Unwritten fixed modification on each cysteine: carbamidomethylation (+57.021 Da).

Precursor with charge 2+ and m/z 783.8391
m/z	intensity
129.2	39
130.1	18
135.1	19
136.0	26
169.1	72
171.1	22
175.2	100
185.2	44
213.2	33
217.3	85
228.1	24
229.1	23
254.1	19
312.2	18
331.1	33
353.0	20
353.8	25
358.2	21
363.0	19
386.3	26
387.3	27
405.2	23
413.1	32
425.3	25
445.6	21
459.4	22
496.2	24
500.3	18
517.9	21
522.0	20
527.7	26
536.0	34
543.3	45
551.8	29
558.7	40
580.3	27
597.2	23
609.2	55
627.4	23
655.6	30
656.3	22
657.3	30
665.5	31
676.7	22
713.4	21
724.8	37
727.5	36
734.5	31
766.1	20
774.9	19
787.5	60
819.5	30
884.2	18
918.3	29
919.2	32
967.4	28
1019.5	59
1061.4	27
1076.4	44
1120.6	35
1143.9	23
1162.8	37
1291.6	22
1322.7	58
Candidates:
#1 LMSDTTMSQEMHR 99%
Modified residues: none | Molecular formula: C61H103N19O23S3 | Calculated mass: 1565.6636 Da | Precursor mass error: +0.0 ppm | Matched intensity: 24% | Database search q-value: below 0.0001 | Source protein: Adenosine deaminase (add, A0QT14) | Position in protein: 307-319 | Observed mass: 1565.664 Da | Stretches of unproven order: S3-D4, T6-M7, S8-M11
Peak labels: 175.2 is y1 +R, 312.2 is y2 +H, 787.5 is y6, 1019.5 is y8 +TM, 1120.6 is y9 +T, 1322.7 is y11 +SD, 727.5 is y12^2 +M, 425.3 is y3-18, 217.3 is a2, 774.9 is precursor-18^2

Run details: The biological source of the sample is Mycolicibacterium smegmatis. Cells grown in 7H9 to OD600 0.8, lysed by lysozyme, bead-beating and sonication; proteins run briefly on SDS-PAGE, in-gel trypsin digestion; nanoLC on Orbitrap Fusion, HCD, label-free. The sample: material: whole cells; medium: Middlebrook 7H9; time: mid-exponential phase (OD600 0.8); genotype: wild type. The protein sample was treated with trypsin for digestion. Run on Orbitrap Fusion. MS2 resolution: low (0.5 m/z tolerance).